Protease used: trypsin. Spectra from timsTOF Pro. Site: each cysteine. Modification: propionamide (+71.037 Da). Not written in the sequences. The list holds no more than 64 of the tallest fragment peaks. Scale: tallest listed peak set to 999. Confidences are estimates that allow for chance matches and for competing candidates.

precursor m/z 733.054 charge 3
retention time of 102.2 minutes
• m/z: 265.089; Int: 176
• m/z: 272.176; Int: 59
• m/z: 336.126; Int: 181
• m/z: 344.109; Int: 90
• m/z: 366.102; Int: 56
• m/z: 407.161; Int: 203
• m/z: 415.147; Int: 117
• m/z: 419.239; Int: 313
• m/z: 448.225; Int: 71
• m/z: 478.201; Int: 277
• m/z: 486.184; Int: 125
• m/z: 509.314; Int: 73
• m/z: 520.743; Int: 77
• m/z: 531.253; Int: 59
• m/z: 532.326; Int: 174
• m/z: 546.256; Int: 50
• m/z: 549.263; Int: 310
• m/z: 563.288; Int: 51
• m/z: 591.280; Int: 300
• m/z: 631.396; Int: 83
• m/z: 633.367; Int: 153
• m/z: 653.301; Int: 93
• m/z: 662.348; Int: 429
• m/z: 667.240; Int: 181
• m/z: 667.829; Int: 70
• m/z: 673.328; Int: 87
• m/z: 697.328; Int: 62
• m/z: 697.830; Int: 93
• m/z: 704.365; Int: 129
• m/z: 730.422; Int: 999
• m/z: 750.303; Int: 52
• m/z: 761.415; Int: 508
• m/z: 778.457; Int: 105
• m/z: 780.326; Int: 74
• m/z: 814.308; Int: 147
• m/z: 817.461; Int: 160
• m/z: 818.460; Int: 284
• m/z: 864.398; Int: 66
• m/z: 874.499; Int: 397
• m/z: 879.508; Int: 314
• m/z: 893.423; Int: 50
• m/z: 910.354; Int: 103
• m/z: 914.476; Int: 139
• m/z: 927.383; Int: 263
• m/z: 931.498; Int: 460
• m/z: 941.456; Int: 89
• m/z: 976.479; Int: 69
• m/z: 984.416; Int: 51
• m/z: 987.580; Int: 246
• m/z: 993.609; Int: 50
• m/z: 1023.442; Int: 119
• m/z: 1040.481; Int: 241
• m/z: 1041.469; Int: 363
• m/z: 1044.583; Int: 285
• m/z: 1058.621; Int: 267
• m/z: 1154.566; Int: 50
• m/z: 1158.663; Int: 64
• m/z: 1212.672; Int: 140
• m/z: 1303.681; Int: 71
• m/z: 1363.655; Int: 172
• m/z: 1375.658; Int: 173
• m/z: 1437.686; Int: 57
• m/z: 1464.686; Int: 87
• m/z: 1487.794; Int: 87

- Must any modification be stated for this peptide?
  Yes: oxidation on M1.

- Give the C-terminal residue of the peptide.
  Arginine, R.

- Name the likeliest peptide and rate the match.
  M[Oxidation]FENEFLLLLNSPTIPFR (0.99)

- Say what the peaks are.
    419.239 y3
  532.326 y4
  633.367 y5
  667.240 b5
  730.422 y6
  814.308 b6
  817.461 y7
  910.354 b7-NH3
  914.476 y8-NH3
  927.383 b7
  931.498 y8
  976.479 b8-CH4SO
  1023.442 b8-NH3
  1040.481 b8
  1044.583 y9
  1363.655 b11-NH3

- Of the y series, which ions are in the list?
  y3, y4, y5, y6, y7, y8 and y9.

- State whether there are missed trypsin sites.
  Zero.